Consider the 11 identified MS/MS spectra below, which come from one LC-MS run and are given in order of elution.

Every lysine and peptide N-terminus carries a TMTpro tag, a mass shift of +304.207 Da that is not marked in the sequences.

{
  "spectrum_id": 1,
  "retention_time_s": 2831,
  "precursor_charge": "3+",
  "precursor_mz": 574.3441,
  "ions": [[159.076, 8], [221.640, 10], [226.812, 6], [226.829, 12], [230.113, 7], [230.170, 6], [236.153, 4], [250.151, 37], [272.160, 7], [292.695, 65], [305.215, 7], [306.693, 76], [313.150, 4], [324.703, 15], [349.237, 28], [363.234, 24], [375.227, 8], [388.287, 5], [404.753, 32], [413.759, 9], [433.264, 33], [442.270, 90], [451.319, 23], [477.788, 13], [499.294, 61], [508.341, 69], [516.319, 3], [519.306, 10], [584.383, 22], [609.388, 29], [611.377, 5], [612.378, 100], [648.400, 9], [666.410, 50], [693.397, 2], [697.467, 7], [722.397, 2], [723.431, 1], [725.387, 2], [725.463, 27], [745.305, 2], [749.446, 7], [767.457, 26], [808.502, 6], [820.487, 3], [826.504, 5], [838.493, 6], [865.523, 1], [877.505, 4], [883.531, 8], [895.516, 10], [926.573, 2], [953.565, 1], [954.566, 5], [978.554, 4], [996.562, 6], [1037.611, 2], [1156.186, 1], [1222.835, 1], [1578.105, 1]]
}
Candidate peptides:
1. HGLITGATGTGK [0.99]
Annotation:
m/z 451.319: y(1)+
m/z 508.341: y(2)+
m/z 609.388: y(3)+
m/z 666.410: y(4)+
m/z 767.457: y(5)+
m/z 838.493: y(6)+
m/z 895.516: y(7)+
m/z 996.562: y(8)+
m/z 442.270: b(1)+
m/z 221.640: b(1)++
m/z 499.294: b(2)+
m/z 250.151: b(2)++
m/z 612.378: b(3)+
m/z 306.693: b(3)++
m/z 725.463: b(4)+
m/z 363.234: b(4)++
m/z 826.504: b(5)+
m/z 413.759: b(5)++
m/z 883.531: b(6)+
m/z 954.566: b(7)+
m/z 477.788: b(7)++
m/z 648.400: y(4)-H2O+
m/z 324.703: y(4)-H2O++
m/z 749.446: y(5)-H2O+
m/z 375.227: y(5)-H2O++
m/z 820.487: y(6)-H2O+
m/z 877.505: y(7)-H2O+
m/z 978.554: y(8)-H2O+
m/z 808.502: b(5)-H2O+
m/z 404.753: b(5)-H2O++
m/z 865.523: b(6)-H2O+
m/z 433.264: b(6)-H2O++
m/z 1037.611: b(8)-H2O+
m/z 519.306: b(8)-H2O++
m/z 584.383: a(3)+
m/z 697.467: a(4)+
m/z 926.573: a(7)+
m/z 159.076: int TG
m/z 230.113: int TGA
m/z 272.160: int ITG
m/z 305.215: intact tag

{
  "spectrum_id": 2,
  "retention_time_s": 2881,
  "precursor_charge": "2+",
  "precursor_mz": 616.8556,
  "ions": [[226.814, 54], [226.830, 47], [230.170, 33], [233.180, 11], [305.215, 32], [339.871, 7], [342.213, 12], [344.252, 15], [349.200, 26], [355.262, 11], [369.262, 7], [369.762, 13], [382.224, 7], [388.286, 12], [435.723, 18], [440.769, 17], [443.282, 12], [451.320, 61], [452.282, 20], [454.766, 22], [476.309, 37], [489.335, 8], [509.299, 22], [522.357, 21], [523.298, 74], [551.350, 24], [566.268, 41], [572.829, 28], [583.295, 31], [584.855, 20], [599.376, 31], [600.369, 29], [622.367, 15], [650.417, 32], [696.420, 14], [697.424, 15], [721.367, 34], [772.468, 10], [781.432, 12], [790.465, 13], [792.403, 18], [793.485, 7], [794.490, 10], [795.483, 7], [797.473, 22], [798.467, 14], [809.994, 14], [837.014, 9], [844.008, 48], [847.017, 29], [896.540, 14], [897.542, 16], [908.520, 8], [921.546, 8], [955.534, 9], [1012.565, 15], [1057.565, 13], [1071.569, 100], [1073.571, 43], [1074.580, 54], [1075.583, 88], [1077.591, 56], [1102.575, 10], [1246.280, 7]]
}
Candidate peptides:
1. FVVPSSHR [0.90]
Annotation:
m/z 583.295: y(5)+
m/z 781.432: y(7)+
m/z 452.282: b(1)+
m/z 551.350: b(2)+
m/z 650.417: b(3)+
m/z 566.268: y(5)-NH3+
m/z 305.215: intact tag

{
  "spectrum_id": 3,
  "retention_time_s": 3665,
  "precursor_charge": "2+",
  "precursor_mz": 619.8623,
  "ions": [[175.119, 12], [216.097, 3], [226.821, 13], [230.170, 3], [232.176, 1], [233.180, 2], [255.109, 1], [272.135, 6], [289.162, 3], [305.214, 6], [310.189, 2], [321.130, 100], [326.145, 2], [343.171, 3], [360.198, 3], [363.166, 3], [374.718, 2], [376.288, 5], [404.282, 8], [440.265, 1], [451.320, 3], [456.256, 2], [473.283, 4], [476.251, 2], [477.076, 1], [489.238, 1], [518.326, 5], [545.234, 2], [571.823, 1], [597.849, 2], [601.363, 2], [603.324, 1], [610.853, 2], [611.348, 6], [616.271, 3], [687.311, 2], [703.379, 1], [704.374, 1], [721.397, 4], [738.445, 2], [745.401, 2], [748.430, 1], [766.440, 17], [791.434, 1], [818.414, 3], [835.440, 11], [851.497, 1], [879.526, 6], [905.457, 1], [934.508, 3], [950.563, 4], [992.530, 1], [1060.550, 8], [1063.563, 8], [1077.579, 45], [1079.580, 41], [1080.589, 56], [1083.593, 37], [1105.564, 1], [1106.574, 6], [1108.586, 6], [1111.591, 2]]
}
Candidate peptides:
1. VNTFLANR [0.99]
Annotation:
m/z 175.119: y(1)+
m/z 289.162: y(2)+
m/z 360.198: y(3)+
m/z 473.283: y(4)+
m/z 721.397: y(6)+
m/z 835.440: y(7)+
m/z 404.282: b(1)+
m/z 518.326: b(2)+
m/z 766.440: b(4)+
m/z 879.526: b(5)+
m/z 950.563: b(6)+
m/z 272.135: y(2)-NH3+
m/z 343.171: y(3)-NH3+
m/z 456.256: y(4)-NH3+
m/z 603.324: y(5)-NH3+
m/z 704.374: y(6)-NH3+
m/z 818.414: y(7)-NH3+
m/z 601.363: b(3)-H2O+
m/z 748.430: b(4)-H2O+
m/z 376.288: a(1)+
m/z 738.445: a(4)+
m/z 610.853: precursor-H2O++
m/z 611.348: precursor-NH3++
m/z 363.166: int NTF
m/z 476.251: int NTFL
m/z 305.214: intact tag

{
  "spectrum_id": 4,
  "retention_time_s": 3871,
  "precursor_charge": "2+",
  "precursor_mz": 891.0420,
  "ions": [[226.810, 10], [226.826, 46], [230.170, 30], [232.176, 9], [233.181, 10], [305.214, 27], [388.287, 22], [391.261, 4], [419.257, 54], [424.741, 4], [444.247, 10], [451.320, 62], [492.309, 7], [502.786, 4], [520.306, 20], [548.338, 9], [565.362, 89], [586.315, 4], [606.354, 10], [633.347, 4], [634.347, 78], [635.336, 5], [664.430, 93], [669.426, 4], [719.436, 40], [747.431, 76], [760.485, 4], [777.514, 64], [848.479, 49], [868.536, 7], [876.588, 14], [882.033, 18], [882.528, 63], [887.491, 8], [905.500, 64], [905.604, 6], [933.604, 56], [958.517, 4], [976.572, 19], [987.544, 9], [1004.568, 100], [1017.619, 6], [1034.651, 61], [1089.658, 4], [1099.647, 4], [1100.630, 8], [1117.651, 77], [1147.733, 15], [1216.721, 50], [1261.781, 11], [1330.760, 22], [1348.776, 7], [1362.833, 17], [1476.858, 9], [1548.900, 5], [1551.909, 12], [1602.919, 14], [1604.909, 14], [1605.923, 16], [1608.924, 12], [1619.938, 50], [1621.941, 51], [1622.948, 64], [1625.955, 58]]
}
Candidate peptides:
1. NTNITGVIVNK [0.99]
Annotation:
m/z 451.320: y(1)+
m/z 565.362: y(2)+
m/z 664.430: y(3)+
m/z 777.514: y(4)+
m/z 876.588: y(5)+
m/z 933.604: y(6)+
m/z 1034.651: y(7)+
m/z 1147.733: y(8)+
m/z 1261.781: y(9)+
m/z 1362.833: y(10)+
m/z 419.257: b(1)+
m/z 520.306: b(2)+
m/z 634.347: b(3)+
m/z 747.431: b(4)+
m/z 848.479: b(5)+
m/z 905.500: b(6)+
m/z 1004.568: b(7)+
m/z 1117.651: b(8)+
m/z 1216.721: b(9)+
m/z 1330.760: b(10)+
m/z 548.338: y(2)-NH3+
m/z 760.485: y(4)-NH3+
m/z 1017.619: y(7)-NH3+
m/z 887.491: b(6)-H2O+
m/z 987.544: b(7)-NH3+
m/z 1099.647: b(8)-H2O+
m/z 1100.630: b(8)-NH3+
m/z 391.261: a(1)+
m/z 492.309: a(2)+
m/z 606.354: a(3)+
m/z 719.436: a(4)+
m/z 976.572: a(7)+
m/z 1089.658: a(8)+
m/z 882.033: precursor-H2O++
m/z 882.528: precursor-NH3++
m/z 305.214: intact tag

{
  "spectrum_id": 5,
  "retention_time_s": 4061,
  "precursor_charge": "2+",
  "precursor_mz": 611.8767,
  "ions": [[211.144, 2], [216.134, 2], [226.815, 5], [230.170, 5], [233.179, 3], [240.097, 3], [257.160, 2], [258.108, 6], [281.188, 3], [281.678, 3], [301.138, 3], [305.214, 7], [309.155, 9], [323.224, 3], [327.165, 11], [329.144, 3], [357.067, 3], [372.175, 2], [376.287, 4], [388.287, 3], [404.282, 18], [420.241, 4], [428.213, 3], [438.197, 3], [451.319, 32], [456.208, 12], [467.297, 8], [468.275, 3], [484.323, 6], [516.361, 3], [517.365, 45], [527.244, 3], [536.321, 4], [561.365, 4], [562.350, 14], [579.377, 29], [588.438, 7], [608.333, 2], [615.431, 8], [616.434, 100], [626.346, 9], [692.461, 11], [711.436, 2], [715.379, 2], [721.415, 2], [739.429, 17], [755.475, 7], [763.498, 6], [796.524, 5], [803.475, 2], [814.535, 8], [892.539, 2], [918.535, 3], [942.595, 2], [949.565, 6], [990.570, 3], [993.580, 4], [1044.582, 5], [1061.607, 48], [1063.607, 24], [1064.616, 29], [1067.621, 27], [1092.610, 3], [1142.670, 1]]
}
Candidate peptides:
1. YGTLPLVR [0.90]
Annotation:
m/z 484.323: y(4)+
m/z 755.475: y(7)+
m/z 468.275: b(1)+
m/z 626.346: b(3)+
m/z 739.429: b(4)+
m/z 949.565: b(6)+
m/z 257.160: y(2)-NH3+
m/z 467.297: y(4)-NH3+
m/z 608.333: b(3)-H2O+
m/z 721.415: b(4)-H2O+
m/z 711.436: a(4)+
m/z 305.214: intact tag
Likely also present: VLVPTQEAIQK (3+), giving y(1)+ 451.319, b(2)+ 517.365, y(2)+ 579.377, b(3)+ 616.434, y(3)+ 692.461, y(4)+ 763.498, b(5)+ 814.535, y(5)+ 892.539, b(6)+ 942.595, b(8)+ 1142.670

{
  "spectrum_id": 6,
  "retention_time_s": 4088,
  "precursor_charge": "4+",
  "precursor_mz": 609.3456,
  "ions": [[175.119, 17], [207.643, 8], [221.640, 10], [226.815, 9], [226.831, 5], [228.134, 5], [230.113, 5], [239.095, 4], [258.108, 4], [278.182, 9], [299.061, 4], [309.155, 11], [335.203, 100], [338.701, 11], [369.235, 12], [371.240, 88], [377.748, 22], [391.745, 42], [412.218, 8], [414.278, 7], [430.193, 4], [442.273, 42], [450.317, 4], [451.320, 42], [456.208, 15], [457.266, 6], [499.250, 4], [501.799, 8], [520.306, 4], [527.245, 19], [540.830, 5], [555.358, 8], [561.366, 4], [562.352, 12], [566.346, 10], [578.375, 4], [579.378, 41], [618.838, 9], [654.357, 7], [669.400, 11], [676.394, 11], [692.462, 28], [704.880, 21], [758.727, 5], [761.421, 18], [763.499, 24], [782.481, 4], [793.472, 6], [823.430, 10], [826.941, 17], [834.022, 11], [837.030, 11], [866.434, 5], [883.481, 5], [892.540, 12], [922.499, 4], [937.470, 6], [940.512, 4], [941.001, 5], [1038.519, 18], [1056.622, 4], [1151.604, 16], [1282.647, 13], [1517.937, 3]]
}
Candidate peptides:
1. HLNIMITAGPTREPLDPVR [0.99]
Annotation:
m/z 175.119: y(1)+
m/z 371.240: y(3)+
m/z 618.838: y(11)++
m/z 654.357: y(12)++
m/z 704.880: y(13)++
m/z 761.421: y(14)++
m/z 826.941: y(15)++
m/z 883.481: y(16)++
m/z 940.512: y(17)++
m/z 442.273: b(1)+
m/z 221.640: b(1)++
m/z 555.358: b(2)+
m/z 278.182: b(2)++
m/z 669.400: b(3)+
m/z 335.203: b(3)++
m/z 782.481: b(4)+
m/z 391.745: b(4)++
m/z 457.266: b(5)++
m/z 414.278: a(1)+
m/z 228.134: int LN
m/z 230.113: int TAG
Likely also present: SQVGM[Oxidation]VLNLDK (3+), giving y(1)+ 451.320, b(2)+ 520.306, y(2)+ 566.346, b(4)+ 676.394, y(4)+ 793.472, b(5)+ 823.430, b(6)+ 922.499

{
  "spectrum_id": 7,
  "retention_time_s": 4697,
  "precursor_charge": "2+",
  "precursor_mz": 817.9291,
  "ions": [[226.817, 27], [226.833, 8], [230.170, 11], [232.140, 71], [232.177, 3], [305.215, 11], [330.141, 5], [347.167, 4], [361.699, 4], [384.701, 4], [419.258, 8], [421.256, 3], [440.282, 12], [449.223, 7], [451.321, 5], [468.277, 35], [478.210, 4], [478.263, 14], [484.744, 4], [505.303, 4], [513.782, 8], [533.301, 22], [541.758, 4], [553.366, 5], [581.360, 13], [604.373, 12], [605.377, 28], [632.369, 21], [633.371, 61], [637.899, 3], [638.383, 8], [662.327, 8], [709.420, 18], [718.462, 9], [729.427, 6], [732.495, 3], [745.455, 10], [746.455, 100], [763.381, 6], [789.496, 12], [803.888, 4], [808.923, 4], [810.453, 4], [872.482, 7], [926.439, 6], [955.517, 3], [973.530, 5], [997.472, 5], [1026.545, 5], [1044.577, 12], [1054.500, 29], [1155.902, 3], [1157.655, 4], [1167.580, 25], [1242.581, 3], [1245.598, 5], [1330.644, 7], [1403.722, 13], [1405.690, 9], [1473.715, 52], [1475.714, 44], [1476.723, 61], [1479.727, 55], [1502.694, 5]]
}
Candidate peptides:
1. YIGAYTALMDGR [0.99]
Annotation:
m/z 232.140: y(2)+
m/z 347.167: y(3)+
m/z 478.210: y(4)+
m/z 662.327: y(6)+
m/z 763.381: y(7)+
m/z 926.439: y(8)+
m/z 997.472: y(9)+
m/z 1054.500: y(10)+
m/z 1167.580: y(11)+
m/z 468.277: b(1)+
m/z 581.360: b(2)+
m/z 638.383: b(3)+
m/z 709.420: b(4)+
m/z 872.482: b(5)+
m/z 973.530: b(6)+
m/z 1044.577: b(7)+
m/z 1157.655: b(8)+
m/z 1403.722: b(10)+
m/z 330.141: y(3)-NH3+
m/z 955.517: b(6)-H2O+
m/z 440.282: a(1)+
m/z 553.366: a(2)+
m/z 808.923: precursor-H2O++
m/z 305.215: intact tag

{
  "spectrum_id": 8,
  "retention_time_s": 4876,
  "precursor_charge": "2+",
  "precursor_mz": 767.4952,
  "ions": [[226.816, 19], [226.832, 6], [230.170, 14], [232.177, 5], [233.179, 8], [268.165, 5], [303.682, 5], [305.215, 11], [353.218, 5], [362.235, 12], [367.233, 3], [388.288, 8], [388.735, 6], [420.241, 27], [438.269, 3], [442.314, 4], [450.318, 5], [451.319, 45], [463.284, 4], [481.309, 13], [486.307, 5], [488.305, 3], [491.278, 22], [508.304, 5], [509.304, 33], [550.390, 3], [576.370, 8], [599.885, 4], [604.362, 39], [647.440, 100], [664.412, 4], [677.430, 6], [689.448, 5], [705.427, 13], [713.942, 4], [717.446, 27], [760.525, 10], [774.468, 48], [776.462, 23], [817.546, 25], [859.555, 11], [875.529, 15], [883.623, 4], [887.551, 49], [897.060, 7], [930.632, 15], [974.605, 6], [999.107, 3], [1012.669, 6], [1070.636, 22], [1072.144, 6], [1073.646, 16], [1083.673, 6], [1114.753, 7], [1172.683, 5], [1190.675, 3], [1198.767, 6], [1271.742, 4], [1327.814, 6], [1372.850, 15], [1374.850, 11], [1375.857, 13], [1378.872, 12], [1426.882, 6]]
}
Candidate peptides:
1. DALLGLPVK [0.99]
Annotation:
m/z 451.319: y(1)+
m/z 550.390: y(2)+
m/z 647.440: y(3)+
m/z 760.525: y(4)+
m/z 817.546: y(5)+
m/z 930.632: y(6)+
m/z 1114.753: y(8)+
m/z 420.241: b(1)+
m/z 491.278: b(2)+
m/z 604.362: b(3)+
m/z 717.446: b(4)+
m/z 774.468: b(5)+
m/z 887.551: b(6)+
m/z 1083.673: b(8)+
m/z 463.284: a(2)+
m/z 576.370: a(3)+
m/z 689.448: a(4)+
m/z 859.555: a(6)+
m/z 268.165: int GLP
m/z 367.233: int GLPV
m/z 305.215: intact tag
Likely also present: GFPVAVVESVEKK (3+), giving b(2)+ 509.304, b(4)+ 705.427, b(5)+ 776.462, b(6)+ 875.529, y(2)+ 883.623, b(7)+ 974.605, y(3)+ 1012.669, b(9)+ 1190.675, y(5)+ 1198.767, y(6)+ 1327.814, y(7)+ 1426.882

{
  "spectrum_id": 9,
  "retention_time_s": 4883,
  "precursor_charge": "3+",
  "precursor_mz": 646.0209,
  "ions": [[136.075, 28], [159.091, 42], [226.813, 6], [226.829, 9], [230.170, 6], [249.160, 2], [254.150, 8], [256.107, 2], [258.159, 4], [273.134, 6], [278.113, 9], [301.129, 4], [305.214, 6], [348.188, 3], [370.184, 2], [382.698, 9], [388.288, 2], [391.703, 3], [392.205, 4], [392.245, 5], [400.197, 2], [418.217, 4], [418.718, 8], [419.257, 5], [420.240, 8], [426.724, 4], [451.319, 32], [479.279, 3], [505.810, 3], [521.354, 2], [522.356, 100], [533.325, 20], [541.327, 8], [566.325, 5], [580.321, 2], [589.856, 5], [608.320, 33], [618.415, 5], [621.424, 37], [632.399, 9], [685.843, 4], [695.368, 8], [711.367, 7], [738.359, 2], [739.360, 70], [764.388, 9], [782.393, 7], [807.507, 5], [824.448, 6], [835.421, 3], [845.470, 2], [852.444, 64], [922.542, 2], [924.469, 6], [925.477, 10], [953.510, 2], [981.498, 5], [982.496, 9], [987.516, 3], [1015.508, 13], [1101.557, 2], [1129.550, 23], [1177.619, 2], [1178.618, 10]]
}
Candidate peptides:
1. SSEMLYNWVAK [0.99]
Annotation:
m/z 451.319: y(1)+
m/z 522.356: y(2)+
m/z 621.424: y(3)+
m/z 807.507: y(4)+
m/z 392.245: b(1)+
m/z 479.279: b(2)+
m/z 608.320: b(3)+
m/z 739.360: b(4)+
m/z 852.444: b(5)+
m/z 1015.508: b(6)+
m/z 1129.550: b(7)+
m/z 764.388: y(10)-NH3++
m/z 580.321: a(3)+
m/z 711.367: a(4)+
m/z 824.448: a(5)+
m/z 987.516: a(6)+
m/z 1101.557: a(7)+
m/z 273.134: int NW-CO
m/z 278.113: int YN
m/z 301.129: int NW
m/z 400.197: int NWV
m/z 136.075: Y immonium
m/z 159.091: W immonium
m/z 305.214: intact tag

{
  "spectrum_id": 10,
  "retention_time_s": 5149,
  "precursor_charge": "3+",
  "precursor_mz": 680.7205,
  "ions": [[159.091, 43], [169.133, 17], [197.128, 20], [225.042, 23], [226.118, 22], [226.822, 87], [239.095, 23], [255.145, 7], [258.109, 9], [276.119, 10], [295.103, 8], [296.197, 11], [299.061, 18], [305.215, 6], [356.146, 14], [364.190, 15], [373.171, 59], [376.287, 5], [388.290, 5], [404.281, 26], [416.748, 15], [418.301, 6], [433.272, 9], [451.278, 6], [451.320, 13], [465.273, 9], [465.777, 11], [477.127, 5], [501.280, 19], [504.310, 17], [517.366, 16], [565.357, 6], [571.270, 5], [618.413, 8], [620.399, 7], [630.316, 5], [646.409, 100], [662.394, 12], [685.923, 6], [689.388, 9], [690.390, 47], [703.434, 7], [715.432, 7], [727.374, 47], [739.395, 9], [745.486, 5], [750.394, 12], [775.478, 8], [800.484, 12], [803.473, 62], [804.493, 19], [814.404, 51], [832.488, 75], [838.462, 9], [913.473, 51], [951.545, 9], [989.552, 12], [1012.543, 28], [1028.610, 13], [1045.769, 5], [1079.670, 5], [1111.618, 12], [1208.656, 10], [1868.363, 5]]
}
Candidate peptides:
1. VLEWPVVVSPEGTAPR [0.99]
Annotation:
m/z 501.280: y(5)+
m/z 630.316: y(6)+
m/z 727.374: y(7)+
m/z 364.190: y(7)++
m/z 814.404: y(8)+
m/z 913.473: y(9)+
m/z 1012.543: y(10)+
m/z 1111.618: y(11)+
m/z 1208.656: y(12)+
m/z 404.281: b(1)+
m/z 517.366: b(2)+
m/z 646.409: b(3)+
m/z 832.488: b(4)+
m/z 1028.610: b(6)+
m/z 255.145: y(2)-NH3+
m/z 376.287: a(1)+
m/z 618.413: a(3)+
m/z 804.493: a(4)+
m/z 169.133: int PV-CO
m/z 197.128: int PV
m/z 296.197: int PVV
m/z 159.091: W immonium
m/z 305.215: intact tag
Likely also present: GAAWLWPQE (2+), giving y(2)+ 276.119, y(3)+ 373.171, b(2)+ 433.272, b(3)+ 504.310, b(4)+ 690.390, b(5)+ 803.473, b(6)+ 989.552

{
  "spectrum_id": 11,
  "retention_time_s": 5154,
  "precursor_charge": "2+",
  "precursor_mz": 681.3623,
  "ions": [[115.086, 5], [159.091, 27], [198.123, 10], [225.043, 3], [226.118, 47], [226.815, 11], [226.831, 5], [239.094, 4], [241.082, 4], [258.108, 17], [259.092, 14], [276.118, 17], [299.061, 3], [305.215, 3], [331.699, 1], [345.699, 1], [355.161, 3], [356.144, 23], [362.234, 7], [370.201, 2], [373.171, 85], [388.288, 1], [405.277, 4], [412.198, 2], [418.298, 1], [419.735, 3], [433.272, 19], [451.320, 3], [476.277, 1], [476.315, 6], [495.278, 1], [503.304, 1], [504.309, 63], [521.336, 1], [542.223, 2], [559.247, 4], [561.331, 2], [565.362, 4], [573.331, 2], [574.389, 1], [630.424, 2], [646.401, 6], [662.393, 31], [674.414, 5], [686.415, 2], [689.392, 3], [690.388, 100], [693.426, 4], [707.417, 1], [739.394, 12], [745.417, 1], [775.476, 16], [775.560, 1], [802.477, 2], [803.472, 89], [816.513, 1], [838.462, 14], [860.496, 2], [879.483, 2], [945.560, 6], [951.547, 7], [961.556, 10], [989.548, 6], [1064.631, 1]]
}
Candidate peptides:
1. GAAWLWPQE [0.99]
Annotation:
m/z 276.118: y(2)+
m/z 373.171: y(3)+
m/z 559.247: y(4)+
m/z 362.234: b(1)+
m/z 433.272: b(2)+
m/z 504.309: b(3)+
m/z 690.388: b(4)+
m/z 803.472: b(5)+
m/z 989.548: b(6)+
m/z 258.108: y(2)-H2O+
m/z 259.092: y(2)-NH3+
m/z 355.161: y(3)-H2O+
m/z 356.144: y(3)-NH3+
m/z 542.223: y(4)-NH3+
m/z 405.277: a(2)+
m/z 476.315: a(3)+
m/z 662.393: a(4)+
m/z 775.476: a(5)+
m/z 961.556: a(6)+
m/z 198.123: int PQ-CO
m/z 226.118: int PQ
m/z 412.198: int WPQ
m/z 159.091: W immonium
m/z 305.215: intact tag
Likely also present: TAFDVILVDAGANK (3+), giving y(1)+ 451.320, y(2)+ 565.362, b(4)+ 739.394, b(5)+ 838.462, y(6)+ 879.483, b(6)+ 951.547, b(7)+ 1064.631

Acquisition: Digested with trypsin. Acquired on Orbitrap Fusion Lumos.